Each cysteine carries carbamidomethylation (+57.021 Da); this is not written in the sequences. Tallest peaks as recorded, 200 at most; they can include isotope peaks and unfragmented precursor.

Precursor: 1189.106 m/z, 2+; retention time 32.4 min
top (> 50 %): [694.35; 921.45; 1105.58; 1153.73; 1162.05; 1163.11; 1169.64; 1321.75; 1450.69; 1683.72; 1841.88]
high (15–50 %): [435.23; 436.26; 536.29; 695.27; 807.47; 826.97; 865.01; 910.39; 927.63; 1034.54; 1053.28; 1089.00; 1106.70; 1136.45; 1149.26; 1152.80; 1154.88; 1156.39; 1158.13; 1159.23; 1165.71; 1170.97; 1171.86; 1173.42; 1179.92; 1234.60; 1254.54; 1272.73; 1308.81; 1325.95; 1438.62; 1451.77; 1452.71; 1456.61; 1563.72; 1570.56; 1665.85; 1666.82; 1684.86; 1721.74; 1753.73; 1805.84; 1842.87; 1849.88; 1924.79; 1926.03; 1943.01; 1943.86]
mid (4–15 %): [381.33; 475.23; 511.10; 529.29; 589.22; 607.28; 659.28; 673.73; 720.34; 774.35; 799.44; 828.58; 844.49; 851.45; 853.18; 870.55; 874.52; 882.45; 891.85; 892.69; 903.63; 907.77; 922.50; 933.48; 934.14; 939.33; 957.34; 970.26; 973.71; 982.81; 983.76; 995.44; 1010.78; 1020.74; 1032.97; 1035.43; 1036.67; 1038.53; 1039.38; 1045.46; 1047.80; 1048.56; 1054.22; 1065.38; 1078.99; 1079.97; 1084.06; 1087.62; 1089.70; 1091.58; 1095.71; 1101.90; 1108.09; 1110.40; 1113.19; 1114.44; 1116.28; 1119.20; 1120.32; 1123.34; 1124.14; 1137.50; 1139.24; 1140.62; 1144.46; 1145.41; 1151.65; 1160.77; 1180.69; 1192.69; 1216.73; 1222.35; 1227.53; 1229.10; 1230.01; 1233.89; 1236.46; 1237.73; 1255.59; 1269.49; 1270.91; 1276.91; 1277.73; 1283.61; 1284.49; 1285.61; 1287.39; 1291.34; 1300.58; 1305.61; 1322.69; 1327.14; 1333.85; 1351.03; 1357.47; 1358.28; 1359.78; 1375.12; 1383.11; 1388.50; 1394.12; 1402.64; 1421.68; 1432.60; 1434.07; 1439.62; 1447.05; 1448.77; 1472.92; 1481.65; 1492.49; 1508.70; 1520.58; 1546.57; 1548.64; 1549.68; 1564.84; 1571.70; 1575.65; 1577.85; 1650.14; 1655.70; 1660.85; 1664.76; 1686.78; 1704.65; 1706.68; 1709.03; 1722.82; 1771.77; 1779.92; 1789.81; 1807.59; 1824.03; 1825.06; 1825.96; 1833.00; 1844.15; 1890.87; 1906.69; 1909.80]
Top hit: VTAAANQGTIESEALNLSATPYR (99%)
Mods: none; Formula: C101H165N29O37; Monoisotopic mass: 2376.1921 Da; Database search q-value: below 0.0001; Precursor neutral mass: 2376.197 Da; Residues whose order the peaks leave open: V1-T2, A3-N6, P21-R23
Ion assignments: {"435.23": "y3+", "536.29": "y4+", "607.28": "y5+", "694.35": "y6+", "807.47": "y7+", "921.45": "y8+", "1034.54": "y9+", "1105.58": "y10+", "1234.60": "y11+", "1321.75": "y12+", "1450.69": "y13+", "1563.72": "y14+", "1664.76": "y15+", "1721.74": "y16+", "1849.88": "y17+", "1089.00": "y21++", "1272.73": "b13+", "1683.72": "b17+", "1841.88": "b19+", "1943.01": "b20+", "589.22": "y5-H2O+", "1087.62": "y10-H2O+", "910.39": "b10-NH3+", "1038.53": "b11-H2O+", "1254.54": "b13-H2O+", "1438.62": "b15-H2O+", "1665.85": "b17-H2O+", "1666.82": "b17-NH3+", "922.50": "y8+ M+1", "1035.43": "y9+ M+1", "1106.70": "y10+ M+1", "1322.69": "y12+ M+1", "1439.62": "b15-H2O+ M+1", "1451.77": "y13+ M+1", "1564.84": "y14+ M+1", "1684.86": "b17+ M+1", "1722.82": "y16+ M+1", "1842.87": "b19+ M+1", "1943.86": "b20+ M+1"}

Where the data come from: Sample source (organism): Eubacterium limosum. Recorded for this sample: strain: ATCC 8486; genome: CP019962.1; material: cells; treatment: gamma-butyrobetaine as growth substrate; dose: 50 mM; medium: defined anaerobic low salt medium. The protease used was trypsin. MS used: Orbitrap Fusion. Fragments were measured at unit resolution, so match them within 0.5 m/z.